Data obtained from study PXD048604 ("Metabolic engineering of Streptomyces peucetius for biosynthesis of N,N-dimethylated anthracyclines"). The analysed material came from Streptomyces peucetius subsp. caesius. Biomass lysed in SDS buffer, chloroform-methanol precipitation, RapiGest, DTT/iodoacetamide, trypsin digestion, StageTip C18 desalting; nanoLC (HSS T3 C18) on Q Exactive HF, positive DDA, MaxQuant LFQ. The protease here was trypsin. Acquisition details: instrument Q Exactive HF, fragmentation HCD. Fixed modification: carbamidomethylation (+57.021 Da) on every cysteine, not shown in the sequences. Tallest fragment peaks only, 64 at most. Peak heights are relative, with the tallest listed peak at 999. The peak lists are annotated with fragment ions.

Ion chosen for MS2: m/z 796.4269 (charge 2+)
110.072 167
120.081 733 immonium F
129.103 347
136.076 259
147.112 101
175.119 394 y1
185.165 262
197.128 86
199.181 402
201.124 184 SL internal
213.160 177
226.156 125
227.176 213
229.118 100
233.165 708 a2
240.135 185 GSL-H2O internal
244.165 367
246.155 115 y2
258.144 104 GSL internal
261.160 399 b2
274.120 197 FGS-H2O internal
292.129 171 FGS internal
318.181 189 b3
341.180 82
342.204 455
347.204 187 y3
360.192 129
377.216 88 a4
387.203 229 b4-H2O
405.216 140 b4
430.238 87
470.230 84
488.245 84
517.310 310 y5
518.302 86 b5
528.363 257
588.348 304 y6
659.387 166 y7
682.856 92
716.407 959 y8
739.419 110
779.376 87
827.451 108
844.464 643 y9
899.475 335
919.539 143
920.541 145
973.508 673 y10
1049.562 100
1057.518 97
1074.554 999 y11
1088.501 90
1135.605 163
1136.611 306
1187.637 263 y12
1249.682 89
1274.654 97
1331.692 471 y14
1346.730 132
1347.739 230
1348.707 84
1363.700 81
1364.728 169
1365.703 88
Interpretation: LFGSLTEQGAAGLTAR
Match probability: 99%
Precursor error: +1.7 ppm; Bond coverage: 13 of 15; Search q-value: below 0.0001; Measured neutral mass: 1590.839 Da; Residues the ladder does not order: L1-F2, G12-L13